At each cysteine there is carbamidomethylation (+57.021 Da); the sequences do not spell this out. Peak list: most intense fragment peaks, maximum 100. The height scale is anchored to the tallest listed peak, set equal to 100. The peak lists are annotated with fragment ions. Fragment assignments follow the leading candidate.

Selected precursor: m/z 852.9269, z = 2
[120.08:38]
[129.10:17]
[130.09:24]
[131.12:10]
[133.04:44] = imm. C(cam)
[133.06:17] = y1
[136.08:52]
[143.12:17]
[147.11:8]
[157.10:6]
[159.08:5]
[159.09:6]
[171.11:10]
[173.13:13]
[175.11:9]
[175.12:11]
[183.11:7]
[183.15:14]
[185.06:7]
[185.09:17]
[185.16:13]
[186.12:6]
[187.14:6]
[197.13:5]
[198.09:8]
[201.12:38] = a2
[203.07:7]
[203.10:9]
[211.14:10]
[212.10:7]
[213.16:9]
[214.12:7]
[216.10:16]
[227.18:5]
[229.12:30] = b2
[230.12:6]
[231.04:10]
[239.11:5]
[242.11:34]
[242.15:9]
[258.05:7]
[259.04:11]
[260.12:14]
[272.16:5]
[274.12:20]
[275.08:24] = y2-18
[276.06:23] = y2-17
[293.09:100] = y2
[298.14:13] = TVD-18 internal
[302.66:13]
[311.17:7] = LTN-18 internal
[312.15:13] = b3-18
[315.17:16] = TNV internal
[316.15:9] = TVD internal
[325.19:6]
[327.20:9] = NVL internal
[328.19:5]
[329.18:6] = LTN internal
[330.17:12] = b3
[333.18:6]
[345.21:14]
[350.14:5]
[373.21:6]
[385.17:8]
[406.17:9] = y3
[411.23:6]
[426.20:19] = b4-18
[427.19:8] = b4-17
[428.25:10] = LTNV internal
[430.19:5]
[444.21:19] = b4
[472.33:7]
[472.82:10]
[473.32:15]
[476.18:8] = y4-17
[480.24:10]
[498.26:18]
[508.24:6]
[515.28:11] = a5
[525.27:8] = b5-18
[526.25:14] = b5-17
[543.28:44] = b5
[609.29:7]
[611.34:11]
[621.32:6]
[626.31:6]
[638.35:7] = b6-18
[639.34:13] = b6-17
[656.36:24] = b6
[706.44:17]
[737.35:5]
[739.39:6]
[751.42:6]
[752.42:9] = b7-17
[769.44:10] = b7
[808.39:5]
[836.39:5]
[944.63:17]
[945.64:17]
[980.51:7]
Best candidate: DLTNVLLQTVDSLCN
Match confidence: 0.99
Elemental formula: C71H121N19O27S
Calculated monoisotopic mass: 1703.8400 Da
Error: -0.4 ppm
Intensity explained: 43%
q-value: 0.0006
From protein: Hsp70 binding protein (EmuJ_000825450, A0A068YEL4)
Protein positions: 351-365
Residues the ladder does not order: D1-L2, Q8-S12

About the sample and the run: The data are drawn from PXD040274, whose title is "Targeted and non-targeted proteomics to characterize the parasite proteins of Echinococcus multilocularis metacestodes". Derived from Echinococcus multilocularis. Recorded for this sample: material: metacestode vesicle tissue; method: nanoLC C18, Q Exactive, data-dependent label-free. Digestion enzyme: trypsin. The spectra were recorded with HCD fragmentation.